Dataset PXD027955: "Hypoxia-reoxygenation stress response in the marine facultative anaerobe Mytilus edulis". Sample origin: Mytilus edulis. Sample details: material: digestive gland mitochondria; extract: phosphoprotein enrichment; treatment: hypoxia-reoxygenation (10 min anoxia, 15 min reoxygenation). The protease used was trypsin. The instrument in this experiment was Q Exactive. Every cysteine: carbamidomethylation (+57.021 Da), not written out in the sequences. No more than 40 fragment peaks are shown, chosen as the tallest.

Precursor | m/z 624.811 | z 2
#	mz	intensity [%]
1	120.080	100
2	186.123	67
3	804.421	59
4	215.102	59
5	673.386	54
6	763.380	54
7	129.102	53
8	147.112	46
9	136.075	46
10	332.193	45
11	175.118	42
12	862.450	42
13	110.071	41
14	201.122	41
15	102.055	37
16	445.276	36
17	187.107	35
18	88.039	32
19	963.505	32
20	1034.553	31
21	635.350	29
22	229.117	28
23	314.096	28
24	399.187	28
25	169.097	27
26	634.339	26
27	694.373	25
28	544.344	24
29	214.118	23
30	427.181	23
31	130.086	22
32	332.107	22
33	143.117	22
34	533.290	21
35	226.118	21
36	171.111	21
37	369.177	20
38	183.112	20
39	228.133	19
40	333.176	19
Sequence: ESDLMEVLNAK
Confidence in the match: confident, 99%
Modifications: none | Elemental formula: C52H89N13O20S | Calculated monoisotopic mass: 1247.6068 Da | Intensity explained: 37% | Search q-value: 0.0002 | Protein: Golgin subfamily A member 5 (MEDL_7159, A0A8S3Q686) | Location: 304-314 | Organism: Mytilus edulis | Observed mass: 1247.607 Da | Residues whose order the peaks leave open: E1-D3, N9-A10
Ion assignments:
m/z 88.039: immonium D
m/z 102.055: a1+
m/z 129.102: y1-H2O+
m/z 130.086: y1-NH3+
m/z 147.112: y1+
m/z 201.122: y2-NH3+
m/z 314.096: b3-H2O+
m/z 332.107: b3+
m/z 332.193: y3+
m/z 427.181: b4-H2O+
m/z 445.276: y4+
m/z 544.344: y5+
m/z 673.386: y6+
m/z 804.421: y7+